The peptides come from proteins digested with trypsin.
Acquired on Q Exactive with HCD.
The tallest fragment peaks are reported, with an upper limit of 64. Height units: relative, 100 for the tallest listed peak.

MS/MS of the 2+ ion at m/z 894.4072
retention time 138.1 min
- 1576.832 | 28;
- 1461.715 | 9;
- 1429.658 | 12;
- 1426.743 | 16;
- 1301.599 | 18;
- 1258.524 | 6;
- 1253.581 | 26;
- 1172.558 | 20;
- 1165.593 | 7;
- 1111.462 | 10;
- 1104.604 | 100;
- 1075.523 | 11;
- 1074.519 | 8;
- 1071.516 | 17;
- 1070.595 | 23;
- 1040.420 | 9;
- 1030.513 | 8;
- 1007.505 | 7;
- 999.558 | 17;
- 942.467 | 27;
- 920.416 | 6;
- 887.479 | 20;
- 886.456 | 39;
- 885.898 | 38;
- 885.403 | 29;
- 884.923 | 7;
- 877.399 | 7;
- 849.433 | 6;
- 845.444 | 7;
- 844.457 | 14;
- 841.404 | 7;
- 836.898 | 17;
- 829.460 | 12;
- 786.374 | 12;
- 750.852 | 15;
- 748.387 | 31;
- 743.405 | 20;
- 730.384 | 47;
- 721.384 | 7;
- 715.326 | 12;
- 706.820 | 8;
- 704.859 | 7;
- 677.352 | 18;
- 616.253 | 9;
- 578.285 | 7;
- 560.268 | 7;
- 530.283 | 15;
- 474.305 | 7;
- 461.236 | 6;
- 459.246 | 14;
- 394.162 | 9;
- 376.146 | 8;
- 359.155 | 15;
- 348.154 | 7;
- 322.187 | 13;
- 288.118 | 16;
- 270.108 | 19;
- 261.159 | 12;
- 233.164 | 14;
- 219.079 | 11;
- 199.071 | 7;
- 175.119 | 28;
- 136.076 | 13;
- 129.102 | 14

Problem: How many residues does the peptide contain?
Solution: 15 residues long.

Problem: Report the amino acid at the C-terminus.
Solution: Arginine, symbol R.

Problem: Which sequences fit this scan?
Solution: {"DTAAQETEH[+57.0215]AFAHFR": "90%"}

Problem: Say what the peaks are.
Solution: {"y1+": 175.119, "y2+": 322.187, "y3+": 459.246, "y4+": 530.283, "y5+": 677.352, "y6+": 748.387, "y7+": 942.467, "y8+": 1071.516, "y9+": 1172.558, "y10+": 1301.599, "y11+": 1429.658, "y11++": 715.326, "y12++": 750.852, "y13++": 786.374, "y14++": 836.898, "b3+": 288.118, "b4+": 359.155, "b6+": 616.253, "b9+": 1040.420, "b10+": 1111.462, "b11+": 1258.524, "y11-NH3++": 706.820, "b2-H2O+": 199.071, "b3-H2O+": 270.108, "parent-H2O++": 885.403, "parent-NH3++": 885.898}

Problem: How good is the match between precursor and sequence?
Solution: Since the calculated m/z is 894.4084, the error works out to -1.4 ppm.